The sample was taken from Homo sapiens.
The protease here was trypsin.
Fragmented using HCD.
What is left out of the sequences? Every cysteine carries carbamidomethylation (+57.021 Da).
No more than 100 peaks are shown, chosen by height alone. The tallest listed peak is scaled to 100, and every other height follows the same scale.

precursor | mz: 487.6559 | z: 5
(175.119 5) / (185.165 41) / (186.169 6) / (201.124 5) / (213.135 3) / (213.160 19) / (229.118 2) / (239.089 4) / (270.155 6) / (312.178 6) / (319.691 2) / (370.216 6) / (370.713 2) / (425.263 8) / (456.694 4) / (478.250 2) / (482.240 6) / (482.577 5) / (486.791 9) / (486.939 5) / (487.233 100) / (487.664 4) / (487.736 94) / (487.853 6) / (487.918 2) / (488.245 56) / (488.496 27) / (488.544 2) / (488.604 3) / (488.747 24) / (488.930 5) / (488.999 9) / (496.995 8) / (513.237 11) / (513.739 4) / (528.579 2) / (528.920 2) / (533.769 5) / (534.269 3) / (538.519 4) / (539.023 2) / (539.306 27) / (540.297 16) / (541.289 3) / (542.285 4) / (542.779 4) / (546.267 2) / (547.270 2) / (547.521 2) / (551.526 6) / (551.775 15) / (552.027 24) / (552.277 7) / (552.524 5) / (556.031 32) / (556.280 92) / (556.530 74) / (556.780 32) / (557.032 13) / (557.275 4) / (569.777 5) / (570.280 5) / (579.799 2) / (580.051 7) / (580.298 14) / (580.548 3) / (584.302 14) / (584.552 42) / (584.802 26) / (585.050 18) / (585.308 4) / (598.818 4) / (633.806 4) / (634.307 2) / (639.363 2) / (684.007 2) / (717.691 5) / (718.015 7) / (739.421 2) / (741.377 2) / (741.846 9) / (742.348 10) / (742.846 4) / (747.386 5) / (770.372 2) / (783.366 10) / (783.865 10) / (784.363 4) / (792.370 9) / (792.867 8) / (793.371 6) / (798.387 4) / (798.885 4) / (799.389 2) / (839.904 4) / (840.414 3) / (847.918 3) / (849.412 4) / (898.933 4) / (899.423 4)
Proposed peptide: VLATEDRSDHLIQTDTVNLHR selected as M+1
Estimated confidence: 90%
From protein: Ras-related protein Rab-9A (RAB9A, P51151); Position in protein: 172-192
What each peak is: 175.12 = y1+ | 312.18 = y2+ | 425.26 = y3+ | 213.14 = y3++ | 539.31 = y4+ | 270.16 = y4++ | 319.69 = y5++ | 739.42 = y6+ | 370.22 = y6++ | 478.25 = y8++ | 542.29 = y9++ | 598.82 = y10++ | 213.16 = b2+ | 847.92 = b15++ | 533.77 = y9-NH3++ | 185.17 = a2+ | 186.17 = a2+ M+1 | 534.27 = y9-NH3++ M+1